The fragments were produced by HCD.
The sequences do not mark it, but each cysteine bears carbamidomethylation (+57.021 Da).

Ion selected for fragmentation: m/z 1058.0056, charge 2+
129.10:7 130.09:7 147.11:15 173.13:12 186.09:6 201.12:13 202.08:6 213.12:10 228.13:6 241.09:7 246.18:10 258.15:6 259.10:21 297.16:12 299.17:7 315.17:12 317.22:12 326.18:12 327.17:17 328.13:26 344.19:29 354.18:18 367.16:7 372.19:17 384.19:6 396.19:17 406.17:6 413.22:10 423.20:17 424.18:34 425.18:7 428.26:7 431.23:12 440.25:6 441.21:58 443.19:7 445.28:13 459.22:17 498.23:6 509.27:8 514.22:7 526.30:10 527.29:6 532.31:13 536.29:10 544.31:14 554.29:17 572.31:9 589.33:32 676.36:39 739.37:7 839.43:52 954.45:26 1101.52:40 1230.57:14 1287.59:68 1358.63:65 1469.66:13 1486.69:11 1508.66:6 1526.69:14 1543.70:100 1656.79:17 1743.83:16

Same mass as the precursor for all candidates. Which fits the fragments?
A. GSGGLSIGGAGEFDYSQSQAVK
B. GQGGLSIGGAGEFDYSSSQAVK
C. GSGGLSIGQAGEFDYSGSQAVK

(C)
b and y ions matched: 15 for A, 7 for B and 23 for C.

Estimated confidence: confident
Identified fragments: 129.10: y1-H2O+, 130.09: y1-NH3+, 147.11: y1+, 173.13: int LS-CO, 186.09: int GQ, 201.12: int LS, 202.08: b3+, 228.13: int GGL, 241.09: b4-H2O+, 246.18: y2+, 258.15: int GLS, 259.10: b4+, 299.17: int IGQ, 315.17: int SGGL, 317.22: y3+, 344.19: a5+, 354.18: b5-H2O+, 372.19: b5+, 441.21: b6-H2O+, 445.28: y4+, 459.22: b6+, 532.31: y5+, 544.31: a7+, 554.29: b7-H2O+, 572.31: b7+, 589.33: y6+, 676.36: y7+, 739.37: b9-H2O+, 839.43: y8+, 954.45: y9+, 1101.52: y10+, 1230.57: y11+, 1287.59: y12+, 1358.63: y13+, 1469.66: y14-NH3+, 1486.69: y14+, 1508.66: b16-H2O+, 1526.69: b16+, 1543.70: y15+, 1656.79: y16+, 1743.83: y17+